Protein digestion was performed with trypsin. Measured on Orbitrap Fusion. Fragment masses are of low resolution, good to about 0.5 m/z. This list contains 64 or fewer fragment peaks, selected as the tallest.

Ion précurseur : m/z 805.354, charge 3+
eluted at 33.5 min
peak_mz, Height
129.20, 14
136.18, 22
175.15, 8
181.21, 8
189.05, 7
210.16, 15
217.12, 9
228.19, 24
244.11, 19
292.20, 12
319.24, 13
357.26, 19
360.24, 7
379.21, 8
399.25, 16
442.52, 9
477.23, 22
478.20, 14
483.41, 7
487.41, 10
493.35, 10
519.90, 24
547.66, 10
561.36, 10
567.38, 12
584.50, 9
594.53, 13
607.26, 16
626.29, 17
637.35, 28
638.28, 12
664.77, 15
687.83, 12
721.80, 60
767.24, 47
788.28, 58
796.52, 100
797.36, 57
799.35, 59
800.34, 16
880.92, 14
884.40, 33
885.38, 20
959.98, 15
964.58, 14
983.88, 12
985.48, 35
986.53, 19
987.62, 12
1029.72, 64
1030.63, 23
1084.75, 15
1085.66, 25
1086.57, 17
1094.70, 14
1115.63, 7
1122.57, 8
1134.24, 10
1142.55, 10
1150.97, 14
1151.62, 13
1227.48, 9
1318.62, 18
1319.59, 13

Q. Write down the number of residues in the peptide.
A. It contains 22 residues.

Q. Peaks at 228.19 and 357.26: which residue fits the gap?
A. The match is glutamate (E): gap 129.07, residue mass 129.04.

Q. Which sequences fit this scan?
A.
- INEPSLHGYTDTTTSC(cam)C(cam)GTGSR, 90%

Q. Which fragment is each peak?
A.
136.18 → imm Y
175.15 → y(1)
210.16 → b(2)-18
228.19 → b(2)
319.24 → y(3)
357.26 → b(3)
399.25 → y(7)(2+)
477.23 → y(5)
493.35 → y(9)(2+)
594.53 → y(11)(2+)
637.35 → y(6)
638.28 → y(6) isotope
664.77 → b(12)(2+)
797.36 → y(7)
799.35 → p-18(3+)
884.40 → y(8)
885.38 → y(8) isotope
985.48 → y(9)
986.53 → y(9) isotope
1029.72 → y(19)(2+)
1150.97 → y(21)(2+)

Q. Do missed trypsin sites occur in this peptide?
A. Missed sites: 0.

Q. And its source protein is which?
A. GDSL esterase/lipase At3g14220 (At3g14220, Q9LJP2), residues 272 to 293.

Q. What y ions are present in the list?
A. y1, y3, y5, y6, y7, y8, y9, y11, y19 and y21.